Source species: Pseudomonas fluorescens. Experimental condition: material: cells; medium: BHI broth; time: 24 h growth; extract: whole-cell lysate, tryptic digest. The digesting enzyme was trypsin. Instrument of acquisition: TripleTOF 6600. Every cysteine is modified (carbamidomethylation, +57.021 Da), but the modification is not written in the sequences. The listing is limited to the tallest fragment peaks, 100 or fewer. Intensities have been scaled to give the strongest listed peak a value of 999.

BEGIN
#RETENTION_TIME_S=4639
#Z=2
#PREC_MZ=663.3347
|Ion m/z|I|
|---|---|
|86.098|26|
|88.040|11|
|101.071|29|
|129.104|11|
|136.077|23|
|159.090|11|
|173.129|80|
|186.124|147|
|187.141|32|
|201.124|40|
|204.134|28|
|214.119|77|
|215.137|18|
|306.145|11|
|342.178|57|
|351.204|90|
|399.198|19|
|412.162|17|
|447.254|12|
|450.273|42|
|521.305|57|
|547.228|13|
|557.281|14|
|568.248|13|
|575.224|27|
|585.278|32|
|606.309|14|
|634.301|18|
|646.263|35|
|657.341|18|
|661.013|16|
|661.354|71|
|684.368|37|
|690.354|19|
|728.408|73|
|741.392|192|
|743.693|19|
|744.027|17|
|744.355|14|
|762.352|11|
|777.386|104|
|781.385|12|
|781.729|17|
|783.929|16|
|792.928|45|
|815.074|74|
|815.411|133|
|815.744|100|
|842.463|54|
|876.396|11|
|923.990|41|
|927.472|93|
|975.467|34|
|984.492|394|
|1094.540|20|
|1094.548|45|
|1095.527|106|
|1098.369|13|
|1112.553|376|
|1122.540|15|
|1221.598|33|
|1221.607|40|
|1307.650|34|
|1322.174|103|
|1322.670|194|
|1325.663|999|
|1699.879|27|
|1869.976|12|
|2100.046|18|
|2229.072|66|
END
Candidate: NVQGWGYAVFGK
Confidence: 0.99
Theoretical neutral mass: 1324.6564 Da
Matched intensity: 62%
Bond coverage: 10 of 11
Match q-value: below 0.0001
Measured neutral mass: 1324.655 Da
Residues the ladder does not order: G11-K12
Ions assigned: [(204.134, "y2"), (351.204, "y3"), (450.273, "y4"), (521.305, "y5"), (684.368, "y6"), (741.392, "y7"), (927.472, "y8"), (984.492, "y9"), (1112.553, "y10"), (606.309, "y11(2+)"), (214.119, "b2"), (342.178, "b3"), (399.198, "b4"), (585.278, "b5"), (876.396, "b8"), (975.467, "b9"), (1122.540, "b10"), (129.104, "y1-H2O"), (1095.527, "y10-NH3"), (568.248, "b5-NH3"), (186.124, "a2"), (557.281, "a5"), (1094.540, "a10"), (1325.663, "p"), (101.071, "imm. Q"), (136.077, "imm. Y"), (159.090, "imm. W")]